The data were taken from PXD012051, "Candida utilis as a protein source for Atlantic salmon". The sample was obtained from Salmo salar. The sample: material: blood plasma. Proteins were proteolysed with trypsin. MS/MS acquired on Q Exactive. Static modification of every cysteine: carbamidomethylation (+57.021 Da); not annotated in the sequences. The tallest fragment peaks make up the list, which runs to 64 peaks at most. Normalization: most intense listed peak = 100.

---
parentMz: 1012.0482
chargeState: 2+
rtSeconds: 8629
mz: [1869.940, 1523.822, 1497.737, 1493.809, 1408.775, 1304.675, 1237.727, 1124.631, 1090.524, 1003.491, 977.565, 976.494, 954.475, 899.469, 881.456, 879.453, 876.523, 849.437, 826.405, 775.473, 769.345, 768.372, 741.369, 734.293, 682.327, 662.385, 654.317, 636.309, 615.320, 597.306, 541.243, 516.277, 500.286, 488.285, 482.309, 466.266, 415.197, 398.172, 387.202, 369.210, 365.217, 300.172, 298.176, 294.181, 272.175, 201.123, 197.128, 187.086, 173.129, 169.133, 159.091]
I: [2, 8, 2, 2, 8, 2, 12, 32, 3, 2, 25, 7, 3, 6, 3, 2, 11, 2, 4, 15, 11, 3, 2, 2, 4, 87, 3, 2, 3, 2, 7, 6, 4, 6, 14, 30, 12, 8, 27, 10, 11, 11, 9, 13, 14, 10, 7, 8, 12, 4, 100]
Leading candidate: SLWLDGNLFTTLPVTAFK (confidence 99%)
PTMs: none
Chemical formula: C97H147N21O26
Calculated mass: 2022.0826 Da
Protein: Insulin-like growth factor-binding protein complex acid labile subunit (LOC106607361, A0A1S3S5X3)
Organism: Salmo salar
Precursor neutral mass: 2022.082 Da
Stretches of unproven order: S1-L2, G6-N7, P13-V14, F17-K18
Ion assignments: {"y2": 294.181, "y3": 365.217, "y4": 466.266, "y6": 662.385, "y7": 775.473, "y8": 876.523, "y9": 977.565, "y10": 1124.631, "y11": 1237.727, "y13": 1408.775, "y14": 1523.822, "b2": 201.123, "b3": 387.202, "b4": 500.286, "b5": 615.320, "b8": 899.469, "b5-H2O": 597.306, "b6-H2O": 654.317, "b7-H2O": 768.372, "b7-NH3": 769.345, "b8-H2O": 881.456, "a2": 173.129, "internal-PV-CO": 169.133, "internal-PV": 197.128, "internal-LW-CO": 272.175, "internal-PVT": 298.176, "internal-LW": 300.172, "internal-PVTA": 369.210, "internal-WLD": 415.197, "internal-PVTAF": 516.277, "imm W": 159.091}